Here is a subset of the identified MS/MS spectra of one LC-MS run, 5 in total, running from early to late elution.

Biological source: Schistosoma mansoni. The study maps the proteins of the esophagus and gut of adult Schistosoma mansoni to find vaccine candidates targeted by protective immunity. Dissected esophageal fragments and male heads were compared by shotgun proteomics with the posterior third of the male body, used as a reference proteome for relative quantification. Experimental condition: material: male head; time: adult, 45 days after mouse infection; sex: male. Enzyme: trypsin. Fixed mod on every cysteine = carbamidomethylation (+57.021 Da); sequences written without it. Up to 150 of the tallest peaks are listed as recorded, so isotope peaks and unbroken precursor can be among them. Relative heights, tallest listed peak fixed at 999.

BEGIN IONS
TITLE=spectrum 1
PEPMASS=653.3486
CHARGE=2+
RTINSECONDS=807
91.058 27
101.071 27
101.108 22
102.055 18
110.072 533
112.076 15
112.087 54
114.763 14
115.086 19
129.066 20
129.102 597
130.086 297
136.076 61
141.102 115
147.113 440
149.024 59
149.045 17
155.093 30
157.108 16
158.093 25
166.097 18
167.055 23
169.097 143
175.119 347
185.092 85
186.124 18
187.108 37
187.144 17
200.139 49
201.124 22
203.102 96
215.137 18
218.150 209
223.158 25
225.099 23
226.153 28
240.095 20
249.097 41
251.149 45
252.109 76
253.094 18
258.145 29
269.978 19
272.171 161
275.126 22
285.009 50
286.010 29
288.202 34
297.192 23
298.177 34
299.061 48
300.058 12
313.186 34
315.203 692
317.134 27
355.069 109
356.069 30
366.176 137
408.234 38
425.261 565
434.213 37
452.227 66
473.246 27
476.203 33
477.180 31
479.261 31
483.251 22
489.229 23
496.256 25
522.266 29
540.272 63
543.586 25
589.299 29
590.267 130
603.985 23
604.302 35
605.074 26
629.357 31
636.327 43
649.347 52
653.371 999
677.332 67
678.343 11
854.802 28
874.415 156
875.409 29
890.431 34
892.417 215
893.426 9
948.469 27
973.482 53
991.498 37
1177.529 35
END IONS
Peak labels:
Imm-K 101.108
Imm-H 110.072
y1-18 129.102
y1-17 130.086
PA-28 internal 141.102
y1 147.113
PA internal 169.097
b2-18 185.092
TL-28 internal 187.144
y2-18 200.139
y2-17 201.124
b2 203.102
TL internal 215.137
y2 218.150
SH internal 225.099
HN internal 252.109
HH internal 275.126
y3-18 297.192
b3-18 298.177
y3 315.203
HNTV internal 452.227
SHHN internal 476.203
b9^2 496.256
b5-18 522.266
b5 540.272
y6 629.357
b6 677.332
b8-18 874.415
b8 892.417
b8 13C 893.426
b9-18 973.482
b9 991.498
Potential peptides:
1) TTLSHHNTVPAK (99%)
Mods: none
Mass error: -0.8 ppm
Matched intensity: 52%
Cleavages seen: 7 of 11

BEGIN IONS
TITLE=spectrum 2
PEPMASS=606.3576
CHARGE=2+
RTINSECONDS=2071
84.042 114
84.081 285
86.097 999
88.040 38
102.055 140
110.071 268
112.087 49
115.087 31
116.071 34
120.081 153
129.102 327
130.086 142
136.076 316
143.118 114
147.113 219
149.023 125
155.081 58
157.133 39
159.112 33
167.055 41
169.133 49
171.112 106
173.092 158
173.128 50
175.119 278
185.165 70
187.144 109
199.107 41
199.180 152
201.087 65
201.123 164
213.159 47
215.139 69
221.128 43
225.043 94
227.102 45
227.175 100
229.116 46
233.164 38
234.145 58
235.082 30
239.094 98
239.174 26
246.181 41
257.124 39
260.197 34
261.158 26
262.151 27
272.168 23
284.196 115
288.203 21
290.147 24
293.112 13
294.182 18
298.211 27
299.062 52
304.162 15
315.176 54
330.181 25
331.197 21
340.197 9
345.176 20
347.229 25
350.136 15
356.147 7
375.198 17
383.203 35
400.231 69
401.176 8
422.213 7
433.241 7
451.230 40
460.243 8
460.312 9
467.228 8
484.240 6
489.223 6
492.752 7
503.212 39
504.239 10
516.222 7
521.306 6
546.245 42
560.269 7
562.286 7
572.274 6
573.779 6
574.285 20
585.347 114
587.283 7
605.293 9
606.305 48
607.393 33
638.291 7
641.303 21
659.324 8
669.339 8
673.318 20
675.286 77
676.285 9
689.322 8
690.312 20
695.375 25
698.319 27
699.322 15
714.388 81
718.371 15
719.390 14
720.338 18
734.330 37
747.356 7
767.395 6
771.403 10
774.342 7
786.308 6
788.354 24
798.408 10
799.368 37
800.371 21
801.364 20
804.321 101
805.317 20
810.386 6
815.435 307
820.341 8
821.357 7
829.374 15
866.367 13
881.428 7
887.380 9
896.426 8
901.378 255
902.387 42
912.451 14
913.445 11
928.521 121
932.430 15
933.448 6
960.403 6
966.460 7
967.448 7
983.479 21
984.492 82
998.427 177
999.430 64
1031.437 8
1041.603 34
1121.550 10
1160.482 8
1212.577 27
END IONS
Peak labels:
Imm-K-17 84.081
Imm-L/I 86.097
Imm-E 102.055
Imm-R-17 112.087
a2 143.118
b2 171.112
y1 175.119
b3 284.196
y3-17 383.203
y3 400.231
y9^2 521.306
y5 585.347
y6 714.388
y7-17 798.408
y7 815.435
y8 928.521
y9 1041.603
Potential peptides:
1) GILITEGKPQR (99%)
Mods: none
Mass error: -2.2 ppm
Matched intensity: 33%
Cleavages seen: 7 of 10

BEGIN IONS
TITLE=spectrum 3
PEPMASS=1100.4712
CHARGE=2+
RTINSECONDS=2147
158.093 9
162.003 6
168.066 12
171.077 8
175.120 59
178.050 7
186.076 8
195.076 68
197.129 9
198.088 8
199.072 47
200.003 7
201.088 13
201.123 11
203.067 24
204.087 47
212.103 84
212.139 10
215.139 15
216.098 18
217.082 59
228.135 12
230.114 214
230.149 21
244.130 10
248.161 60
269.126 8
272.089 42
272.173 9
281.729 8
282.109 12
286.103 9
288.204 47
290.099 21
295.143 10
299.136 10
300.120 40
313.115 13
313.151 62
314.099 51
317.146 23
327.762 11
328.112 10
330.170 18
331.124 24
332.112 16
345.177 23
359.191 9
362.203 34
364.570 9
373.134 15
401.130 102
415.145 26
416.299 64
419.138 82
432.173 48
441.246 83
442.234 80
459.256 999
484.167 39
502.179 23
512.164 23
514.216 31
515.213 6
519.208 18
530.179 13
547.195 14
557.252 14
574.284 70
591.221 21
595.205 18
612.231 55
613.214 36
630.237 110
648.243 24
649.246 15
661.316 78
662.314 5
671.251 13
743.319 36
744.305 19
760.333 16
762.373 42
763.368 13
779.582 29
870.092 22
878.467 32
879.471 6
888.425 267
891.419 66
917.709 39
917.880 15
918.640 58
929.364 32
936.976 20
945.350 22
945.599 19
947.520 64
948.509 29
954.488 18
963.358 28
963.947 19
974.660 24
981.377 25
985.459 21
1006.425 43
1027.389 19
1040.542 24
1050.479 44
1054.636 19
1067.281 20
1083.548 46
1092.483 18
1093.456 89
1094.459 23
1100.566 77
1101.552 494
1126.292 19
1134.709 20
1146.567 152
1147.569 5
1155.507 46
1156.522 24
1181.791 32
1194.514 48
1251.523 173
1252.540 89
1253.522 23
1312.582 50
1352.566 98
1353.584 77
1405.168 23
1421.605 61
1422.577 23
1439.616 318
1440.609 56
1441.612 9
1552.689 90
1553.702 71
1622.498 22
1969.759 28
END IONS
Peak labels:
QS-18 internal 198.088
SE-18 internal 199.072
IS internal 201.123
SD internal 203.067
b2-18 212.103
QS internal 216.098
SE internal 217.082
b2 230.114
y2-18 230.149
y2 248.161
SDS-18 internal 272.089
SDS internal 290.099
b3-18 299.136
b3-17 300.120
QSD-18 internal 313.115
PNT internal 313.151
DSE-18 internal 314.099
b3 317.146
QSD internal 331.124
DSE internal 332.112
y3-17 345.177
ISTG internal 359.191
y3 362.203
b4-17 415.145
SDSE internal 419.138
b4 432.173
y4-18 441.246
y4-17 442.234
y4 459.256
b5-17 502.179
b5 519.208
y5-17 557.252
y5 574.284
b6-18 630.237
b6 648.243
b6 13C 649.246
y6 661.316
y6 13C 662.314
b7-18 743.319
b7-17 744.305
y7 762.373
b10 1006.425
y10 1093.456
y10 13C 1094.459
b12 1194.514
y12 1251.523
y13 1352.566
y14-18 1421.605
y14-17 1422.577
y14 1439.616
y14 13C 1440.609
y14 13C2 1441.612
y15 1552.689
y15 13C 1553.702
Potential peptides:
1) TQSDSEISTGTSDETSDPNTK (99%)
Mods: none
Mass error: -0.9 ppm
Matched intensity: 55%
Cleavages seen: 17 of 20

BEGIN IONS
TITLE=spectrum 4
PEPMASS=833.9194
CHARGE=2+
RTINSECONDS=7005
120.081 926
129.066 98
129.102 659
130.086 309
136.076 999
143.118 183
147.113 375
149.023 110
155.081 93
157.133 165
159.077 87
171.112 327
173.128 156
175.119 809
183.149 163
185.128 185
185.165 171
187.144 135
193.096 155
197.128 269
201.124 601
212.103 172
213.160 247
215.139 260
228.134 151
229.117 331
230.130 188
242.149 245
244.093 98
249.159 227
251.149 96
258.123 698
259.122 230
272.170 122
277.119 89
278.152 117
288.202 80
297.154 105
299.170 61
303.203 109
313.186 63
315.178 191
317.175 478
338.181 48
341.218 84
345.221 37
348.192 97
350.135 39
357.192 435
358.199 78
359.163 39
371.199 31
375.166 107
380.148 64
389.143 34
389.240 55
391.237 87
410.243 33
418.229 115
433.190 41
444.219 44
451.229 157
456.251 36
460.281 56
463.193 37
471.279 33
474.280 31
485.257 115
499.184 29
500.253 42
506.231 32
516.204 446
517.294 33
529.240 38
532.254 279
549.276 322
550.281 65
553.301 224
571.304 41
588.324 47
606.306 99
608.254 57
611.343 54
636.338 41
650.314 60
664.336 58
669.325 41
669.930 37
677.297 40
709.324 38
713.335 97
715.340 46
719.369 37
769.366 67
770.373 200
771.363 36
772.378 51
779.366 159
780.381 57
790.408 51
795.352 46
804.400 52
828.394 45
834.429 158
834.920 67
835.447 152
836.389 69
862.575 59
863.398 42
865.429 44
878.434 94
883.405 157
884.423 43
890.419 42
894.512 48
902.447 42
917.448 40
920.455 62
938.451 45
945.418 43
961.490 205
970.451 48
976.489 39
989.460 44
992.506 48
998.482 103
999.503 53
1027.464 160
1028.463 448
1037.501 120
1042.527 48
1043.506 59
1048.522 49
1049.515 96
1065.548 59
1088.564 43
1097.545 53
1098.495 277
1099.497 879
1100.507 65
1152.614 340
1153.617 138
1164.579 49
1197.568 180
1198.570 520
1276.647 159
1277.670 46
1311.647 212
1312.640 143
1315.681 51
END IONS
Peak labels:
Imm-Y 136.076
y1 175.119
VAG internal 228.134
a2 230.130
b2 258.123
y2 338.181
LVAG internal 341.218
b3 357.192
b3 13C 358.199
YPN internal 375.166
y4-17 532.254
y4 549.276
y4 13C 550.281
y6 769.366
y7 883.405
y8 970.451
y9 1027.464
y10 1098.495
y11 1197.568
b13-18 1311.647
b13-18 13C 1312.640
Potential peptides:
1) WAVLVAGSNGYPNYR (98%)
Mods: none
Mass error: -1.3 ppm
Matched intensity: 25%
Cleavages seen: 11 of 14

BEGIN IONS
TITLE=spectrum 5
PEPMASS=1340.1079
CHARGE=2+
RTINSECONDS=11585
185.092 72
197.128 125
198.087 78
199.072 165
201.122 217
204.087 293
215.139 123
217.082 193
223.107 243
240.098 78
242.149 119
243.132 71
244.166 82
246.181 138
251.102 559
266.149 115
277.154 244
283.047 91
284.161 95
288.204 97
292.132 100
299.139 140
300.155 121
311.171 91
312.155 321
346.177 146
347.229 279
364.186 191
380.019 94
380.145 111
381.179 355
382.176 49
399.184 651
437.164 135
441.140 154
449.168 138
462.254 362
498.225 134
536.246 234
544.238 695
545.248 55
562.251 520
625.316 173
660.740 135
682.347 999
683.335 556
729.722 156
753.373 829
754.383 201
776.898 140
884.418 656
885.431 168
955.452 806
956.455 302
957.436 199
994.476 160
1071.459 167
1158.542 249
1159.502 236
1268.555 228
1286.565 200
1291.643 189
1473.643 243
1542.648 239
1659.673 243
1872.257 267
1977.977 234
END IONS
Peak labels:
b2-18 199.072
SI internal 201.122
b2 217.082
SY-28 internal 223.107
LQ internal 242.149
y2 246.181
SY internal 251.102
YL internal 277.154
LDA internal 300.155
b3-18 312.155
ISY-18 internal 346.177
y3 347.229
ISY internal 364.186
YDT internal 380.145
b4-18 399.184
GYDT internal 437.164
y4 462.254
b5-18 562.251
y5 625.316
y6 682.347
y7 753.373
y7 13C 754.383
y8 884.418
y9 955.452
y9 13C 956.455
y12-18 1268.555
y12 1286.565
Potential peptides:
1) ESISYLQSLDAWESDAMAGYDTVK (90%)
Mods: none
Mass error: -1.7 ppm
Matched intensity: 56%
Cleavages seen: 10 of 23